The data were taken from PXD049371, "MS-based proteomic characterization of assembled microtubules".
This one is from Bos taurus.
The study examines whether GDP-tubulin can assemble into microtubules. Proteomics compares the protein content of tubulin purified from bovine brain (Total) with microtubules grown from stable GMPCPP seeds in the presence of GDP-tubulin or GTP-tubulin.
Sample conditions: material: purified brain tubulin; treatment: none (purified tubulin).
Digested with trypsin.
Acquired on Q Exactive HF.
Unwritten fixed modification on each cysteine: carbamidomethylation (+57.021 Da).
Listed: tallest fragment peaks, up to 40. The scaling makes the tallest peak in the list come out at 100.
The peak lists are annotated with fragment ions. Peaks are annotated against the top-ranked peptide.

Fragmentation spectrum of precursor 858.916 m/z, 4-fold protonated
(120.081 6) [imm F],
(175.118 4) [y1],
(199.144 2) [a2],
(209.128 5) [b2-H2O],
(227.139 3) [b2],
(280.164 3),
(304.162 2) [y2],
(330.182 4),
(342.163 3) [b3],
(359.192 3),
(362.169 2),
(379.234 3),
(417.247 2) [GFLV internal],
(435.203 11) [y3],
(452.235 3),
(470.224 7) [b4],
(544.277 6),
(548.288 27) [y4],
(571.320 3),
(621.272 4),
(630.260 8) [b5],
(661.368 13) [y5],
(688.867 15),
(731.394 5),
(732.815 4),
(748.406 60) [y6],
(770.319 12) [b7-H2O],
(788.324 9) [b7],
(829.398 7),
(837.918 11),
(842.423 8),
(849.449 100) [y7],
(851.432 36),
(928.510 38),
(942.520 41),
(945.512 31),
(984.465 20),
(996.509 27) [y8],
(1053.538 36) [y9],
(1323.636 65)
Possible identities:
- (ac)-LADQCTGLQGFLVFHSFGGGTGSGFTSLLMER 0.40
- anything else 0.60
Measured neutral mass: 3431.635 Da